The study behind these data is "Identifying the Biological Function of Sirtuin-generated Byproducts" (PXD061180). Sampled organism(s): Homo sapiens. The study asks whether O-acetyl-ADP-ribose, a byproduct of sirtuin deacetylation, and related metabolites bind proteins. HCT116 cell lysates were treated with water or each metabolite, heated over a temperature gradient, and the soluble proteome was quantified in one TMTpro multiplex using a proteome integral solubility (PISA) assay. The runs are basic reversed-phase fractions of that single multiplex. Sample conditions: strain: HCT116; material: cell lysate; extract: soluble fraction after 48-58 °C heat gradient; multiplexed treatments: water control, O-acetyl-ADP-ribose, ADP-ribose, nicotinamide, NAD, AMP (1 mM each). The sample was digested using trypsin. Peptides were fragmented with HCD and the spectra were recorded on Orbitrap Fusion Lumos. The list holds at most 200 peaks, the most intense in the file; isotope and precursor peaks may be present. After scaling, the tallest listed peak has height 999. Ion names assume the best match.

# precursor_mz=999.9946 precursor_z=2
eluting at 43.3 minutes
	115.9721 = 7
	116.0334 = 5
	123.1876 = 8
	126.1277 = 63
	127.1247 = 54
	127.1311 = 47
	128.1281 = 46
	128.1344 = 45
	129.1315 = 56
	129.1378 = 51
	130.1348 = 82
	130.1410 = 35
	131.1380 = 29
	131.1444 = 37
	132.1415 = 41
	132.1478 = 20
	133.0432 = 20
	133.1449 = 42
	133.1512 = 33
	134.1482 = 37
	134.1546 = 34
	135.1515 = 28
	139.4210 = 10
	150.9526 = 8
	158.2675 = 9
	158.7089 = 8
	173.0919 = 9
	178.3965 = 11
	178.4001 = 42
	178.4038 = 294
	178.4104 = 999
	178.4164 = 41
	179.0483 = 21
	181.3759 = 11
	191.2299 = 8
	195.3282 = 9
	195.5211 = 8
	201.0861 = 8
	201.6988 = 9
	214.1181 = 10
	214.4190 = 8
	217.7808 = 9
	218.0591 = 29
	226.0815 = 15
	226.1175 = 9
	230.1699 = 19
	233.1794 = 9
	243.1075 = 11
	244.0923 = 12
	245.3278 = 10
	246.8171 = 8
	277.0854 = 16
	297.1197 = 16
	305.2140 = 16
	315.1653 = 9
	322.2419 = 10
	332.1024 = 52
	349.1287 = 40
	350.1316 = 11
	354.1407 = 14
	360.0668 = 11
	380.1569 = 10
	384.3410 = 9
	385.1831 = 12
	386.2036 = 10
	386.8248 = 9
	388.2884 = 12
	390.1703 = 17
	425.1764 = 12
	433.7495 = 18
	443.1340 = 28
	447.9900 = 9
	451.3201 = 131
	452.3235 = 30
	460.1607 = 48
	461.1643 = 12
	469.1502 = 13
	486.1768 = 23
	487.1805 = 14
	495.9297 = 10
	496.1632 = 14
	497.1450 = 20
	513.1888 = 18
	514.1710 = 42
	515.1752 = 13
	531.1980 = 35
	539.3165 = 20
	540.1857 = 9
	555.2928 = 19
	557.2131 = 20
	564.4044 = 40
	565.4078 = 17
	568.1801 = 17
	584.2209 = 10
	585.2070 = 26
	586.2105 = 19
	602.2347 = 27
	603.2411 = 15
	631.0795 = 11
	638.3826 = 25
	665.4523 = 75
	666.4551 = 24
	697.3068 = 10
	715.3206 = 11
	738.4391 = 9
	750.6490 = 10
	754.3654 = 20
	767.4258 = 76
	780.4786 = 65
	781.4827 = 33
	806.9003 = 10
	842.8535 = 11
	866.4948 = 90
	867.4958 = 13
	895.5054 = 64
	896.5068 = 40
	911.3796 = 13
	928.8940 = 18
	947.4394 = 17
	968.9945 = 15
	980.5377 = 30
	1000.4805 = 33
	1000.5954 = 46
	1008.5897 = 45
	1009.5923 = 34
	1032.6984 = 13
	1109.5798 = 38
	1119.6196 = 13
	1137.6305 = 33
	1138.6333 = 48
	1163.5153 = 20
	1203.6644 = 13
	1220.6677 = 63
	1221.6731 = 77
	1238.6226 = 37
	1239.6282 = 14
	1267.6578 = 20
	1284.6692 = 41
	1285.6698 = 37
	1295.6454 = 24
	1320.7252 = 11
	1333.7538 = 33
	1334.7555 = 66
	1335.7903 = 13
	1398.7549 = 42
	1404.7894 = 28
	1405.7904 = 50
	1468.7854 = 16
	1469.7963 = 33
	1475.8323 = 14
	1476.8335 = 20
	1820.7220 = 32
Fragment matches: y1 +K(+304.21) = 451.3201, y2 +L = 564.4044, y3 +T = 665.4523, y4 +D = 780.4786, y5 +D = 895.5054, y6 +L = 1008.5897, y7 +E = 1137.6305, y8 +M(+15.99) = 1284.6692, y10 +AI = 1468.7854, b2 +C(+57.02)G = 218.0591, b3 +N = 332.1024, b4 +Q = 460.1607, b5 +A = 531.1980, b6 +A = 602.2347, b7 +I = 715.3206, y7-H2O = 1119.6196, y8-CH4SO = 1220.6677, y9-CH4SO = 1333.7538, y10-CH4SO = 1404.7894, y11-CH4SO = 1475.8323, b4-NH3 = 443.1340, b5-H2O = 513.1888, b5-NH3 = 514.1710, b6-H2O = 584.2209, b6-NH3 = 585.2070, b7-H2O = 697.3068, NQAA internal = 385.1831, IM(+15.99)E internal = 390.1703, imm(C(cam)) = 133.0432, tag ion = 305.2140, tag reporter = 126.1277, tag reporter = 127.1247, tag reporter = 127.1311, tag reporter = 128.1281, tag reporter = 128.1344, tag reporter = 129.1315, tag reporter = 129.1378, tag reporter = 130.1348, tag reporter = 130.1410, tag reporter = 131.1380, tag reporter = 131.1444, tag reporter = 132.1415, tag reporter = 132.1478, tag reporter = 133.1449, tag reporter = 133.1512, tag reporter = 134.1482, tag reporter = 134.1546, tag reporter = 135.1515, y1 M+1 = 452.3235, b4 M+1 = 461.1643, b5-NH3 M+1 = 515.1752, y2 M+1 = 565.4078, b6-NH3 M+1 = 586.2105, b6 M+1 = 603.2411, y3 M+1 = 666.4551, y4 M+1 = 781.4827, y5 M+1 = 896.5068, y6 M+1 = 1009.5923, y8-CH4SO M+1 = 1221.6731, y8 M+1 = 1285.6698, y11-CH4SO M+1 = 1476.8335
Best match: C(+57.02)GNQAAIM(+15.99)ELDDTLK(+304.21)
Assignment confidence: almost certain, 99%
Next best: none close
PTMs: carbamidomethylation on C1, oxidation on M8 and a TMTpro tag on K15
Calculated mass: 1997.9723 Da
Explained intensity: 43%
Cleavages seen: 13 of 14
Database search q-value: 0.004
Precursor neutral mass: 1997.975 Da
Order not shown by the fragments: C1-G2